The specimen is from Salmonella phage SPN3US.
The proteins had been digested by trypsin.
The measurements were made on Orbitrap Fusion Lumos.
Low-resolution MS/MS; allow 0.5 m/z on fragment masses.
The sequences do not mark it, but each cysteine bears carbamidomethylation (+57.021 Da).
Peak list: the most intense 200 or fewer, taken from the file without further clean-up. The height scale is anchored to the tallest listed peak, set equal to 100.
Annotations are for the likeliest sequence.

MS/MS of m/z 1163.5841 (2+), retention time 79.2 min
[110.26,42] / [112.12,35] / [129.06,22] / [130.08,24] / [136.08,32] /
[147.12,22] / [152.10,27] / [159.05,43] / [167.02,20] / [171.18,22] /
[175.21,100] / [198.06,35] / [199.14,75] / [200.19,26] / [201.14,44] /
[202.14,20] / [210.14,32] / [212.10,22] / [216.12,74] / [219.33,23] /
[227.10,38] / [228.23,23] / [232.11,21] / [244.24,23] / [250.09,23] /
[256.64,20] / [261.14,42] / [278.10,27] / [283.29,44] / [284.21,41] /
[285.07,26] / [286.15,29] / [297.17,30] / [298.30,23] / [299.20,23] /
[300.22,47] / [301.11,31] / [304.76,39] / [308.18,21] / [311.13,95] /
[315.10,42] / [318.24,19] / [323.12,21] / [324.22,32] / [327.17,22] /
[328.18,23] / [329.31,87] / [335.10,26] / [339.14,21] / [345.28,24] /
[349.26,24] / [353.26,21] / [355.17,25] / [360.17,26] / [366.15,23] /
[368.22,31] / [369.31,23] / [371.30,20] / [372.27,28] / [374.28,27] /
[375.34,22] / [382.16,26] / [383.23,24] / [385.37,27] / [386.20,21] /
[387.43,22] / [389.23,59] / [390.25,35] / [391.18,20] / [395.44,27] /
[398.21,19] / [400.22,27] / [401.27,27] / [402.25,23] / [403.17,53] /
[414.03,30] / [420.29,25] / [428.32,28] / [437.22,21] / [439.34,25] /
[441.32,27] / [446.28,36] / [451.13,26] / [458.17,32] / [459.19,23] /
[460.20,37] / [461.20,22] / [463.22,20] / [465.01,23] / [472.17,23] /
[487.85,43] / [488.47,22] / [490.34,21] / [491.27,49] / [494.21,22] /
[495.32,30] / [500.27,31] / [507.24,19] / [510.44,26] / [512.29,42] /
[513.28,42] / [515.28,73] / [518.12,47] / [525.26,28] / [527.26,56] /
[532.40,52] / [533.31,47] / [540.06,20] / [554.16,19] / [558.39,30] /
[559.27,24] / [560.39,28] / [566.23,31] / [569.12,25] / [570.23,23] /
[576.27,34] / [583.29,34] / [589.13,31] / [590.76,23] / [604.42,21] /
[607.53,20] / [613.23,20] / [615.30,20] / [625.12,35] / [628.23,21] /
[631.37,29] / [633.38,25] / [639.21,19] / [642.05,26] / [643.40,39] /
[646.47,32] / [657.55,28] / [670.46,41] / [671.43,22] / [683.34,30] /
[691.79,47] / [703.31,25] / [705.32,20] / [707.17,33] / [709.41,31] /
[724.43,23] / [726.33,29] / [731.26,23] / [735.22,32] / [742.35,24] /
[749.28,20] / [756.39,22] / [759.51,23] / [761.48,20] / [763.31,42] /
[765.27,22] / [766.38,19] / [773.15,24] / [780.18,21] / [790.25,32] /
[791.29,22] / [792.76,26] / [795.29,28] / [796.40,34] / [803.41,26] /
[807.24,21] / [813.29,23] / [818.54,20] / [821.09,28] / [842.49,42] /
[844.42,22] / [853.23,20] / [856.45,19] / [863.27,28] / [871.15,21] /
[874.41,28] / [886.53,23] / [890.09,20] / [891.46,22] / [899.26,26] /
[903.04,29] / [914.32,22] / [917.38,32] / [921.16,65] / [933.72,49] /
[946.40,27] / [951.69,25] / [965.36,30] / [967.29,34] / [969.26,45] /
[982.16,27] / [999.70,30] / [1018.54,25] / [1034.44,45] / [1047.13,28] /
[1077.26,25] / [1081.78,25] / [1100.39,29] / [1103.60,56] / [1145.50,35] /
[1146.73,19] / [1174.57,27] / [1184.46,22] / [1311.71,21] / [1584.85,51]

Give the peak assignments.
175.21 = y1, 403.17 = y3, 633.38 = y5, 761.48 = y6, 1103.60 = y10, 1174.57 = y11, 1311.71 = y12, 1584.85 = y15, 842.49 = y16^2+, 999.70 = y18^2+, 216.12 = b2, 329.31 = b3, 515.28 = b4, 643.40 = b5, 742.35 = b6, 286.15 = y2-H2O, 199.14 = b2-NH3, 724.43 = b6-H2O, 110.26 = imm(H), 159.05 = imm(W)

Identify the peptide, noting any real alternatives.
NTLWQVGTDHAGIATQMVVER [0.99]

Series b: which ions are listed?
b2, b3, b4, b5 and b6.

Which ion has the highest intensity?
m/z: 175.21 | Ion: y1 | Description: the last residue (R), charge 1+

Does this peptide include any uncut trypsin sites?
Zero missed sites.

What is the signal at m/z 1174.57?
The peak at m/z 1174.57 is y11: the last 11 residues (AGIATQMVVER), charge 1+.